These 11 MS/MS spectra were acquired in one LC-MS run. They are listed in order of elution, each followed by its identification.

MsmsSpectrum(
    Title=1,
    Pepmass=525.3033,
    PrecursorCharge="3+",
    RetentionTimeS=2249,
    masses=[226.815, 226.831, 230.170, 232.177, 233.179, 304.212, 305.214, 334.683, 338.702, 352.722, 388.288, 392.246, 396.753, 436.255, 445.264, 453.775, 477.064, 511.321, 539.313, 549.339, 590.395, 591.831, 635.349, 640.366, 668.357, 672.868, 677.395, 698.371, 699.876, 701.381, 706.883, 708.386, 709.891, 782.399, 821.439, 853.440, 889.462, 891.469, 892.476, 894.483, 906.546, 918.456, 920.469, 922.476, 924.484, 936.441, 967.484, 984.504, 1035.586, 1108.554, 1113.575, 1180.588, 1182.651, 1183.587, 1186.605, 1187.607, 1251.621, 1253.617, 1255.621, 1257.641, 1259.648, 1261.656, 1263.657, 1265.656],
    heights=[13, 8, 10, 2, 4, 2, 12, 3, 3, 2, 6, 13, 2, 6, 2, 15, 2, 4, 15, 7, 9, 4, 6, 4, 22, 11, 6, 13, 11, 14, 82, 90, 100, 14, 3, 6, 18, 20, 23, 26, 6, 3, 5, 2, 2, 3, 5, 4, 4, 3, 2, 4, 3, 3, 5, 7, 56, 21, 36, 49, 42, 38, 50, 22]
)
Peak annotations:
* 668.357 = b3
* 453.775 = y5++
* 539.313 = b2
* 782.399 = b4
* 392.246 = b1
* 305.214 = whole tag
* 590.395 = y2-NH3
* 853.440 = b5
* 906.546 = y5
* 967.484 = b6
* 591.831 = y7++
* 1035.586 = y6
* 640.366 = a3
* 511.321 = a2
* 1182.651 = y7
* 352.722 = y3-NH3++
* 445.264 = y5-NH3++
* 396.753 = y4++
* 304.212 = y2++
Possible peptides: {"[TMTpro]-SFENANK[TMTpro]R": "good, 90%"}
Residues the ladder does not order: K7-R8

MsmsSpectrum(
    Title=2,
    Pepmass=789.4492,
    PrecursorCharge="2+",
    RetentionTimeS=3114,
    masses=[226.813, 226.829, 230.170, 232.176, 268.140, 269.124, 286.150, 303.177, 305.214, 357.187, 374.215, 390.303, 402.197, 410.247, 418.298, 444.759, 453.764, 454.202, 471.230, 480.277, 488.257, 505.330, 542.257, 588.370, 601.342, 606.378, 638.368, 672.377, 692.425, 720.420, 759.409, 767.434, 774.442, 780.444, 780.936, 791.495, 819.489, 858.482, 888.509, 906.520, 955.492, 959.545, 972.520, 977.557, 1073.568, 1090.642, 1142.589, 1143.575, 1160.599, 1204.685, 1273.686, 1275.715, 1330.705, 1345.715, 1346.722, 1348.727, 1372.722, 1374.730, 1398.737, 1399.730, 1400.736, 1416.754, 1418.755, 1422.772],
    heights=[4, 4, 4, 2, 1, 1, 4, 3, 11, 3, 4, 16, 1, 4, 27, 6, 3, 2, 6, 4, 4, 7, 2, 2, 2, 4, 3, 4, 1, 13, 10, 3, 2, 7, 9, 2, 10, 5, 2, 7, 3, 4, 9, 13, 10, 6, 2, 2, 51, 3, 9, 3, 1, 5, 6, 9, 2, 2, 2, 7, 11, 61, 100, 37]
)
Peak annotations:
* 1160.599 = y11
* 418.298 = b1
* 390.303 = a1
* 720.420 = b4
* 977.557 = b7
* 305.214 = whole tag
* 759.409 = y7
* 1073.568 = y10
* 819.489 = b5
* 780.936 = parent-NH3++
* 972.520 = y9
* 780.444 = parent-H2O++
* 906.520 = b6
* 505.330 = b2
* 1090.642 = b8
* 471.230 = y4-NH3
* 858.482 = y8
* 672.377 = y6
* 286.150 = y2-NH3
* 959.545 = b7-H2O
* 488.257 = y4
* 374.215 = y3
* 606.378 = b3
* 303.177 = y2
* 955.492 = y9-NH3
* 357.187 = y3-NH3
* 1204.685 = b9
* 1275.715 = b10
* 601.342 = y5
* 888.509 = b6-H2O
* 791.495 = a5
* 1142.589 = y11-H2O
* 1143.575 = y11-NH3
* 588.370 = b3-H2O
* 402.197 = int. STNV
* 692.425 = a4
Possible peptides: {"[TMTpro]-ISTNVSAINAQR": "firm, 99%"}
Residues the ladder does not order: Q11-R12

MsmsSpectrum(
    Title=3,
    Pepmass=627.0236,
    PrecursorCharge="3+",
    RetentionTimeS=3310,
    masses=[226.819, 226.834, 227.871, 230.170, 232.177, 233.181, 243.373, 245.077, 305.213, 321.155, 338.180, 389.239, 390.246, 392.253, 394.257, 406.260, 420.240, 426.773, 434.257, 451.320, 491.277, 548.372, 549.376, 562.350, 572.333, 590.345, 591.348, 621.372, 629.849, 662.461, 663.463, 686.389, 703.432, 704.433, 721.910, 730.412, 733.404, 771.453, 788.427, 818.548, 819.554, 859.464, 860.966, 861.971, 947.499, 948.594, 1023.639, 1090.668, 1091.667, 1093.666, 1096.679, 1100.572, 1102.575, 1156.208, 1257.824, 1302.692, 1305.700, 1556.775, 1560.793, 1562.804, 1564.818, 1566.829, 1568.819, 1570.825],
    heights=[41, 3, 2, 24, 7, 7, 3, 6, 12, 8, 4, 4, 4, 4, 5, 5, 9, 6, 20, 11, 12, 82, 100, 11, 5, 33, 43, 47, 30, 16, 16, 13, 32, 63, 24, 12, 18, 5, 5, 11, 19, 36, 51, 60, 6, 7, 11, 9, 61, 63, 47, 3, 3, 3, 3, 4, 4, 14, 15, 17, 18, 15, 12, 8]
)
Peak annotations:
* 621.372 = y5
* 629.849 = b5++
* 721.910 = b7++
* 686.389 = b6++
* 305.213 = whole tag
* 730.412 = y9++
* 420.240 = b1
* 321.155 = y2-NH3
* 426.773 = b2++
* 572.333 = b4++
* 771.453 = b8++
* 338.180 = y2
Possible peptides: {"[TMTpro]-DK[TMTpro]YQDIAVYR": "good, 90%"}
Residues the ladder does not order: Y3-Q4, Y9-R10

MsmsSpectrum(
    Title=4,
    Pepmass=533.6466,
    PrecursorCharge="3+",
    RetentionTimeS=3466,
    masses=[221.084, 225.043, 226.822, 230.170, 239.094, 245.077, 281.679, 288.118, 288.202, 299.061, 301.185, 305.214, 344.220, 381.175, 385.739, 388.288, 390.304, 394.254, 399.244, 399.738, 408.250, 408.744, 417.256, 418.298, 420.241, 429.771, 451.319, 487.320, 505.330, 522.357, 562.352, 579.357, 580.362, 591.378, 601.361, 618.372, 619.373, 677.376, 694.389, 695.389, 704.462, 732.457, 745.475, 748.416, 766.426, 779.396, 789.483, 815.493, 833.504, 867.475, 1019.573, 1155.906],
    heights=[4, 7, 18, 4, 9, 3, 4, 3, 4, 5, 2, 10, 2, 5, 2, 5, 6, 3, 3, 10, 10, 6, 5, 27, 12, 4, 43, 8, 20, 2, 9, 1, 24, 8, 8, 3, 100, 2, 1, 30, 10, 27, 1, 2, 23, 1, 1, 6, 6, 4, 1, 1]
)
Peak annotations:
* 619.373 = b3
* 451.319 = y1
* 695.389 = y3
* 732.457 = b4
* 418.298 = b1
* 580.362 = y2
* 766.426 = y4
* 505.330 = b2
* 305.214 = whole tag
* 704.462 = a4
* 562.352 = y2-H2O
* 487.320 = b2-H2O
* 591.378 = a3
* 601.361 = b3-H2O
* 815.493 = b5-H2O
* 390.304 = a1
* 833.504 = b5
* 867.475 = y5
* 281.679 = y2-H2O++
* 288.118 = int. TAD
* 245.077 = int. DE
* 748.416 = y4-H2O
* 677.376 = y3-H2O
* 1019.573 = b7
Possible peptides: {"[TMTpro]-ISNLTADEK[TMTpro]": "firm, 99%"}
Residues the ladder does not order: none

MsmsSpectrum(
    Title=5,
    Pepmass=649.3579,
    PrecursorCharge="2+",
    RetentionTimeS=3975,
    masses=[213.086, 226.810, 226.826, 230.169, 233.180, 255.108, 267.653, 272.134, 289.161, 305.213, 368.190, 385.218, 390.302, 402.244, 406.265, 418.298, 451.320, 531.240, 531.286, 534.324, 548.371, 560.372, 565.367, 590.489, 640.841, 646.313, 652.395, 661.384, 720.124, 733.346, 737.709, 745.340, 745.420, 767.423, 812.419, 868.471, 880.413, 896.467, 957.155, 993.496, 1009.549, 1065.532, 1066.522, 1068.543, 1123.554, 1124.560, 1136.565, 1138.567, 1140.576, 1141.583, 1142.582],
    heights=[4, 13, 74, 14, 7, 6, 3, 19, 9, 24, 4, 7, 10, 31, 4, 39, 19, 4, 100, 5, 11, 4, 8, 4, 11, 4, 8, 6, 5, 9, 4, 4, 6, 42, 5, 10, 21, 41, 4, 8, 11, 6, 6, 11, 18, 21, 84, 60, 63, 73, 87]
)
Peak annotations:
* 531.286 = y4
* 767.423 = b4
* 896.467 = b5
* 418.298 = b1
* 402.244 = y3
* 305.213 = whole tag
* 880.413 = y7
* 272.134 = y2-NH3
* 640.841 = parent-NH3++
* 1009.549 = b6
* 390.302 = a1
* 868.471 = a5
* 733.346 = y6
* 289.161 = y2
* 565.367 = b2
* 652.395 = b3
* 385.218 = y3-NH3
* 646.313 = y5
Possible peptides: {"[TMTpro]-LFSDELNR": "firm, 99%"}
Residues the ladder does not order: N7-R8

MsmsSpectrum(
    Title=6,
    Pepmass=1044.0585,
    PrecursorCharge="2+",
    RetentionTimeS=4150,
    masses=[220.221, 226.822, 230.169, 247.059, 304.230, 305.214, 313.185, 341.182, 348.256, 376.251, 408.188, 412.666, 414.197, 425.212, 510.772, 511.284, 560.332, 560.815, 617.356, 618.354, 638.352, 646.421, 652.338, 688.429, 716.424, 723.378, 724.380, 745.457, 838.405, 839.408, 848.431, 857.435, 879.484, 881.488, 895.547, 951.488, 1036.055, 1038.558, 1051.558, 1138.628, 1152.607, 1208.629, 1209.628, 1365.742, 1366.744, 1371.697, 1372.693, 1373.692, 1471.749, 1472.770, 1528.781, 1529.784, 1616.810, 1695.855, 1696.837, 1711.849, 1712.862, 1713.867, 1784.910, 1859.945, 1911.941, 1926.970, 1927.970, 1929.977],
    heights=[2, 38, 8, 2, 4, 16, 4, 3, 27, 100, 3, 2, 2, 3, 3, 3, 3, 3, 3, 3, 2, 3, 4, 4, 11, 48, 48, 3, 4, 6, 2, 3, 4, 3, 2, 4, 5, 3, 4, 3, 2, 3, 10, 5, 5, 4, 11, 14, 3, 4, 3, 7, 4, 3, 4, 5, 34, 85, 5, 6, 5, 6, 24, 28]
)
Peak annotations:
* 376.251 = b1
* 723.378 = y6
* 348.256 = a1
* 305.214 = whole tag
* 716.424 = b5
* 1711.849 = y16
* 951.488 = y8
* 688.429 = a5
* 879.484 = b6
* 652.338 = y5
* 1371.697 = y12
* 838.405 = y7
* 617.356 = b4
* 1208.629 = y11
* 560.332 = b3
* 425.212 = y3
* 341.182 = int. PSGV
* 408.188 = y3-NH3
* 414.197 = int. DAQV
Possible peptides: {"[TMTpro]-APSGVYGTVIDAQVYSR": "firm, 99%"}
Residues the ladder does not order: P2-S3, G7-V9, Q13-V14, Y15-R17

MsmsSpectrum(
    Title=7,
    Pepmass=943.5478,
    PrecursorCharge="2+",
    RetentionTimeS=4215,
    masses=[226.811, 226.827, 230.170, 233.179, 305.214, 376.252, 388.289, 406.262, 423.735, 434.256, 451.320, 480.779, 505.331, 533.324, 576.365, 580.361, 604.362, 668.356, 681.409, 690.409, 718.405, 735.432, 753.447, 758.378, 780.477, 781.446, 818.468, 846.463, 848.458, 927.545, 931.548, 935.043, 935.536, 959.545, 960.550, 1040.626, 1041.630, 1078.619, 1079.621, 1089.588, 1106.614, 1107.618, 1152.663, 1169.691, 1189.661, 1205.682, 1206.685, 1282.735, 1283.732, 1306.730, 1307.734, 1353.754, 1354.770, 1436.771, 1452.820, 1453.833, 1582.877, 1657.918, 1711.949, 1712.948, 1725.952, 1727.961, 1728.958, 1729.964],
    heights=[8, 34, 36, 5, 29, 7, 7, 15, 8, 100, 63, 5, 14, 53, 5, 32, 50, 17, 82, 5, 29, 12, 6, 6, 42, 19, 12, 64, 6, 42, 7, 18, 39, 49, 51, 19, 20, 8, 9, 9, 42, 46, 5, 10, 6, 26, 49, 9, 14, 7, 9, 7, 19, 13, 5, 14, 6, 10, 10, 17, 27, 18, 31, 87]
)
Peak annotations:
* 434.256 = b1
* 681.409 = y3
* 846.463 = b5
* 451.320 = y1
* 533.324 = b2
* 960.550 = b6 isotope
* 604.362 = b3
* 959.545 = b6
* 1107.618 = b7 isotope
* 927.545 = y5
* 780.477 = y4
* 1106.614 = b7
* 580.361 = y2
* 718.405 = b4
* 305.214 = whole tag
* 1205.682 = b8
* 1041.630 = y6 isotope
* 1040.626 = y6
* 406.262 = a1
* 1283.732 = y8 isotope
* 505.331 = a2
* 818.468 = a5
* 1307.734 = b9 isotope
* 1079.621 = a7 isotope
* 1282.735 = y8
* 1089.588 = b7-NH3
* 1078.619 = a7
* 1306.730 = b9
* 931.548 = a6
* 690.409 = a4
* 576.365 = a3
Possible peptides: {"[TMTpro]-EVANQLFVTEK[TMTpro]": "firm, 99%"}
Residues the ladder does not order: none

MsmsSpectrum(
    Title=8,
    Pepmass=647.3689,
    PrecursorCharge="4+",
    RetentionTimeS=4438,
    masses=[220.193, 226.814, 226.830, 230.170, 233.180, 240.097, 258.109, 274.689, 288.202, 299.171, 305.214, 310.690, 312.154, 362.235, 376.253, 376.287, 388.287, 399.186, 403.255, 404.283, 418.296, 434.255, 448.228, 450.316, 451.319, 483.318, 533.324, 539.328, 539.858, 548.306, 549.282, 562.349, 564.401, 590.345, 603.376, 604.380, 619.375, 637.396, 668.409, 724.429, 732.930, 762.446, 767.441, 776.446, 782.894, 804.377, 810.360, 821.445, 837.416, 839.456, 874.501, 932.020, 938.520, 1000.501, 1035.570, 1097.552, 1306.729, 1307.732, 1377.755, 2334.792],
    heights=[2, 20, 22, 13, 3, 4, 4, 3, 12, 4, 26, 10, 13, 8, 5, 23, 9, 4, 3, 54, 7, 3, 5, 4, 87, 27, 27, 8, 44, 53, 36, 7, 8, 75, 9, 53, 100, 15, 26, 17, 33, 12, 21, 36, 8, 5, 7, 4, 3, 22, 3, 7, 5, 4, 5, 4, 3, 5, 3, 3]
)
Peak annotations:
* 451.319 = y1
* 604.380 = b5++
* 539.858 = b4++
* 776.446 = b8++
* 732.930 = b7++
* 533.324 = b2
* 483.318 = b3++
* 668.409 = b6++
* 305.214 = whole tag
* 839.456 = y4
* 767.441 = b8-H2O++
* 724.429 = y3
* 637.396 = y2
* 312.154 = int. PVD
* 310.690 = y2-NH3++
* 932.020 = b11++
* 418.296 = b1
* 938.520 = y5
* 1035.570 = y6
* 399.186 = int. SPVD
* 240.097 = int. EQ-H2O
* 821.445 = y4-H2O
* 258.109 = int. EQ
* 874.501 = b10++
Possible peptides: {"[TMTpro]-IDK[TMTpro]LEQESPVDSWK[TMTpro]": "firm, 99%"}
Residues the ladder does not order: none

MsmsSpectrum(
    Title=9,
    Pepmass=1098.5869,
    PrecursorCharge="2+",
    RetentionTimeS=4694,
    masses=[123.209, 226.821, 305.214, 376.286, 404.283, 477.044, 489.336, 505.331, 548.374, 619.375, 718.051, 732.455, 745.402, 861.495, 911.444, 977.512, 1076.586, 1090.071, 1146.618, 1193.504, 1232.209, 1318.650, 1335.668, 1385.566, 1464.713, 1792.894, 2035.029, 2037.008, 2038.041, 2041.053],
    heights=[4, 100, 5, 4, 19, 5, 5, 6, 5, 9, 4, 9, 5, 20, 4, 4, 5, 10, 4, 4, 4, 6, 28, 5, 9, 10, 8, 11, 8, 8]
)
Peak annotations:
* 1335.668 = y12
* 861.495 = b5
* 404.283 = b1
* 1090.071 = parent-NH3++
* 1792.894 = y16
* 732.455 = b4
* 1464.713 = y13
* 619.375 = b3
* 505.331 = b2
* 1318.650 = y12-NH3
* 305.214 = whole tag
* 376.286 = a1
* 1146.618 = b8
Possible peptides: {"[TMTpro]-VTNIEPGMVNTEFSVVR": "good, 90%"}
Residues the ladder does not order: P6-M8, V9-R17

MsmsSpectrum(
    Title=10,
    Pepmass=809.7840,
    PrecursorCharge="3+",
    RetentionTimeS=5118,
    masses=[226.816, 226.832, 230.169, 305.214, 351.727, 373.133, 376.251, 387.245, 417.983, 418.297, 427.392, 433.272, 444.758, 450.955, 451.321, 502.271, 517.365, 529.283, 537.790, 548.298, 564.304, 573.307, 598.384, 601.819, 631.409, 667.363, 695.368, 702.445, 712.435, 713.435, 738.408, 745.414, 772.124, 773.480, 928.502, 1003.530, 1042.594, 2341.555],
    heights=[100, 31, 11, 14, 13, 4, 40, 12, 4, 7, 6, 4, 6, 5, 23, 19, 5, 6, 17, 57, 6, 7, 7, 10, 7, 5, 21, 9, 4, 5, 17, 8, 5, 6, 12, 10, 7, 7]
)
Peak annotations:
* 548.298 = y7-NH3++
* 451.321 = y1
* 305.214 = whole tag
* 928.502 = y5
* 1003.530 = b7
* 702.445 = b4
* 418.297 = b1
* 598.384 = y2
* 631.409 = b3
* 773.480 = b5
* 517.365 = b2
* 712.435 = y3
* 373.133 = int. AADD
Possible peptides: {"[TMTpro]-IVNAADDAAGLAISENFK[TMTpro]": "firm, 99%"}
Residues the ladder does not order: A8-I13, S14-E15

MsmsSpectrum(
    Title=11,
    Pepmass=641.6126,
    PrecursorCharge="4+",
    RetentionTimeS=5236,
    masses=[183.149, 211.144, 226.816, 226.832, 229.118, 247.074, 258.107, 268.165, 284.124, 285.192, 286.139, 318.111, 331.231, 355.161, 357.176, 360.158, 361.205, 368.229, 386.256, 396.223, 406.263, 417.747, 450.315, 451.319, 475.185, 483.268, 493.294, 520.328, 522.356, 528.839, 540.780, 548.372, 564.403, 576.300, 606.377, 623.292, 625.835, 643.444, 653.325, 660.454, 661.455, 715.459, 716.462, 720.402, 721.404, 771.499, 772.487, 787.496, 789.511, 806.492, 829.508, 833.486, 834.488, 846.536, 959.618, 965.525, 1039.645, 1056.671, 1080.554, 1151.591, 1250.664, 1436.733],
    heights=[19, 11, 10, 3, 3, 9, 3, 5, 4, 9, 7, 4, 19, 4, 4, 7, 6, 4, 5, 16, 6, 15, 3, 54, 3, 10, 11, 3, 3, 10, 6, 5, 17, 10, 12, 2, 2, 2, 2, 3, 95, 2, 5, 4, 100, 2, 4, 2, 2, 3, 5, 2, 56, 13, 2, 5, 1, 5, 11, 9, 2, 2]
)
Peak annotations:
* 721.404 = b4
* 661.455 = y3
* 834.488 = b5
* 451.319 = y1
* 183.149 = int. PI-CO
* 331.231 = y3++
* 564.403 = y2
* 396.223 = int. PIGQ
* 846.536 = y5
* 606.377 = b3
* 493.294 = b2
* 1080.554 = b7
* 211.144 = int. PI
* 528.839 = y7++
* 247.074 = int. MD
* 1151.591 = b8
* 360.158 = int. DLM
* 286.139 = int. DAV
* 406.263 = b1
* 268.165 = int. PIG
* 1056.671 = y7
* 965.525 = b6
* 829.508 = y5-NH3
* 357.176 = int. DAVA
* 318.111 = int. MDA
* 284.124 = int. DAP
* 772.487 = y4-NH3
* 355.161 = int. ADAP
* 475.185 = int. DLMD
* 229.118 = int. LD
* 520.328 = y7-NH3++
* 258.107 = int. ADA
* 806.492 = a5
* 959.618 = y6
* 789.511 = y4
* 643.444 = y3-H2O
* 1436.733 = b11
* 1250.664 = b9
* 771.499 = y4-H2O
* 1039.645 = y7-NH3
Possible peptides: {"[TMTpro]-TSLDLMDAVADAPIGQPIK[TMTpro]": "firm, 99%"}
Residues the ladder does not order: A10-D11

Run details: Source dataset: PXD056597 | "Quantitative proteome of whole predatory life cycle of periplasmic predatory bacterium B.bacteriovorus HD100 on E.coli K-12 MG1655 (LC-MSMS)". Organism of origin: Bdellovibrio bacteriovorus HD100. Conditions of this sample: strain: HD100 and K-12 MG1655; material: cell pellet; genotype: wild type; medium: Ca/HEPES buffer. Peptides were generated by digestion with trypsin. MS/MS acquired on Orbitrap Fusion Lumos.